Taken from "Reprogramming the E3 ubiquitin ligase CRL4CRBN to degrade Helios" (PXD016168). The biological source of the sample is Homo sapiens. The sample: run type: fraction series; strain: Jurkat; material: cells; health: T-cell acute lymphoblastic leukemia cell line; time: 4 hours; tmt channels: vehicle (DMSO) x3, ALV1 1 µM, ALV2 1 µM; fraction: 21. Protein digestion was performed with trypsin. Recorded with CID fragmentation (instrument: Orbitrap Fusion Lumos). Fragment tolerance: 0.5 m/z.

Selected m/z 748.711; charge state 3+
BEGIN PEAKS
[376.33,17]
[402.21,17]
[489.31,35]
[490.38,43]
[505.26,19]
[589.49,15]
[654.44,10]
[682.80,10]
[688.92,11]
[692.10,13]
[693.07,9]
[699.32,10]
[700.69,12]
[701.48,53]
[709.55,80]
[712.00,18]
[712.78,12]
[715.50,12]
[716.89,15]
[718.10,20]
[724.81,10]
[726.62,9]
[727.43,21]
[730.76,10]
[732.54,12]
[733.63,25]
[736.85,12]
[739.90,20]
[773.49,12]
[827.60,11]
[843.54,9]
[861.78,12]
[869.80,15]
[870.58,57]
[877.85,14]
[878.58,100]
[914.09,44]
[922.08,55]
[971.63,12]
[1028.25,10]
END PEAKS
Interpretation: [+42.0106]-MEVSPLQPVNENM[+15.9949]QVNK[+229.1629]
Confidence: probable, 95%
Molecular formula: C92[13C]4H159N24[15N]O32S2
Theoretical neutral mass: 2243.1129 Da
Explained intensity: 44%
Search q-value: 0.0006
Species: Homo sapiens
Order not shown by the fragments: M1-E2, P5-L6, P8-Q14
Fragment matches: 376.33 -> y1; 402.21 -> b3; 489.31 -> b4; 490.38 -> y2; 589.49 -> y3; 699.32 -> b6; 709.55 -> y10++; 773.49 -> y11++; 878.58 -> y13++; 922.08 -> y14++; 971.63 -> y15++